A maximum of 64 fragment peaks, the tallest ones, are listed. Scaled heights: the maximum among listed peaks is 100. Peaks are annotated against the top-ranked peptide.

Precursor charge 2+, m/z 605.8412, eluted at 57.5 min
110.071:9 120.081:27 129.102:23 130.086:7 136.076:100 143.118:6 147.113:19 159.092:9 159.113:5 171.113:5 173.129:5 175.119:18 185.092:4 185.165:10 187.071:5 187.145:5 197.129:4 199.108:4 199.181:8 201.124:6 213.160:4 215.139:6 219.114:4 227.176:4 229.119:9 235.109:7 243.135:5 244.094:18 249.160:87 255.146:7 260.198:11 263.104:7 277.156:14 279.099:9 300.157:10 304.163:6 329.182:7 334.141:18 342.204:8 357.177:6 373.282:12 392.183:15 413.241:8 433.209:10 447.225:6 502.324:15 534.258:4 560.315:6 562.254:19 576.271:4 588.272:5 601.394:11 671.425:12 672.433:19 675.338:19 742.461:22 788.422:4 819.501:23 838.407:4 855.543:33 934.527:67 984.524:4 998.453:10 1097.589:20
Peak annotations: no ion series assigned
Interpretation: none found

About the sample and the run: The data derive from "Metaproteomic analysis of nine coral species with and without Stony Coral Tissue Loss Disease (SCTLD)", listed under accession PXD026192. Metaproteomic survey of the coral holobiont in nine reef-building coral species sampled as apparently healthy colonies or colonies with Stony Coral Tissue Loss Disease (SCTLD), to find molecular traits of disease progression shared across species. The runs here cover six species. Sample conditions: organism: Pseudodiploria clivosa; material: coral nubbin (tissue with skeleton). Proteolysis was carried out with trypsin. Source instrument: Orbitrap Fusion Lumos.